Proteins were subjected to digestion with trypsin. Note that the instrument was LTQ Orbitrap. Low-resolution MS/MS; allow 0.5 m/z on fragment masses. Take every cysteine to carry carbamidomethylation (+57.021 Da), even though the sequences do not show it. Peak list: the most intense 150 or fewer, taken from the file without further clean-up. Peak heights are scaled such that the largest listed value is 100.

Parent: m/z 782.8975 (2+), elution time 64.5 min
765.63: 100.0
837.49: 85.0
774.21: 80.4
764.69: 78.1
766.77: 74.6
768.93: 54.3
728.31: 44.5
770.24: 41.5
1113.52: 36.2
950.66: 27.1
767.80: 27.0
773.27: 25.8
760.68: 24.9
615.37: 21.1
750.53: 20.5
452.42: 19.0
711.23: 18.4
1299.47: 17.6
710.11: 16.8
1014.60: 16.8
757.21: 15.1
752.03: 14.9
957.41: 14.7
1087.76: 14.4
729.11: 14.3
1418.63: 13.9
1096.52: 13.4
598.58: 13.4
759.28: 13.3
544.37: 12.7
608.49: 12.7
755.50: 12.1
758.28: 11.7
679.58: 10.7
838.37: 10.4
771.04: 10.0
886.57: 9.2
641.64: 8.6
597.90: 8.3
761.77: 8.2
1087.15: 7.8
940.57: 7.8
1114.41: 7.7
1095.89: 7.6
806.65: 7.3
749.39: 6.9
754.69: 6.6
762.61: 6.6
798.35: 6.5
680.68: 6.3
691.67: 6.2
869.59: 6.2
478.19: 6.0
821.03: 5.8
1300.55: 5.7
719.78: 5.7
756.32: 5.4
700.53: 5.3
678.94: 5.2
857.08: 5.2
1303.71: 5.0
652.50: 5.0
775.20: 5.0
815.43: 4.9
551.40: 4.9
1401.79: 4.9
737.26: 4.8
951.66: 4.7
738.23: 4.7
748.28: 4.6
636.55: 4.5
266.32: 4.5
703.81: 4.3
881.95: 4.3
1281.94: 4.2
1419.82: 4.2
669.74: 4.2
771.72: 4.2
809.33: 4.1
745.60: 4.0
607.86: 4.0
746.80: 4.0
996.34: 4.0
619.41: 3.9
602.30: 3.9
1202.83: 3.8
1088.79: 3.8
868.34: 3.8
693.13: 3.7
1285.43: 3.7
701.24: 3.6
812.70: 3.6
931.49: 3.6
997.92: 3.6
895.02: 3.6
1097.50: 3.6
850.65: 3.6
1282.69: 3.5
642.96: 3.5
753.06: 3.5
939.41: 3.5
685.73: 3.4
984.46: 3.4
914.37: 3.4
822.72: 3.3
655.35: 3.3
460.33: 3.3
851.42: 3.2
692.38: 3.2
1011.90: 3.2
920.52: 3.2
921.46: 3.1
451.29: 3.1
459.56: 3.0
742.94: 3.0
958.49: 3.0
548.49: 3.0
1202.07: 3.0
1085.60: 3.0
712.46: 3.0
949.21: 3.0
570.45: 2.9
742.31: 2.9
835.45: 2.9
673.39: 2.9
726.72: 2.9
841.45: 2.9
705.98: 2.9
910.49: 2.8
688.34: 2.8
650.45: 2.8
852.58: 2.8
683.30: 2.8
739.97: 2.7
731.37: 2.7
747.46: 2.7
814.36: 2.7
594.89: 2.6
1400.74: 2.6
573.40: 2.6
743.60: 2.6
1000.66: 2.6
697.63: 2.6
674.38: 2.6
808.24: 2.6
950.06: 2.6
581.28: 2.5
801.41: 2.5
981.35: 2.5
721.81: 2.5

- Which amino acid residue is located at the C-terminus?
  It is lysine (K).

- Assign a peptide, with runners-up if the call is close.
  CTTDHISAAGVWLK[+6.0201] - confident, 99%

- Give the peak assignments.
  837.49 [y8] | 774.21 [parent-H2O++] | 728.31 [b6] | 1113.52 [b11] | 950.66 [y9] | 615.37 [b5] | 750.53 [y7] | 452.42 [y3] | 1299.47 [b12] | 1014.60 [b10] | 957.41 [b9] | 1087.76 [y10] | 544.37 [y10++] | 608.49 [y5] | 679.58 [y6] | 838.37 [y8 13C] | 886.57 [b8] | 1114.41 [b11 13C] | 680.68 [y6 13C] | 478.19 [b4] | 1300.55 [b12 13C] | 1303.71 [y12] | 815.43 [b7] | 551.40 [y4] | 951.66 [y9 13C] | 266.32 [y2] | 1088.79 [y10 13C] | 939.41 [b9-H2O] | 958.49 [b9 13C]

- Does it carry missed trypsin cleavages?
  There are none.

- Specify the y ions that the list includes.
  y2, y3, y4, y5, y6, y7, y8, y9, y10 and y12.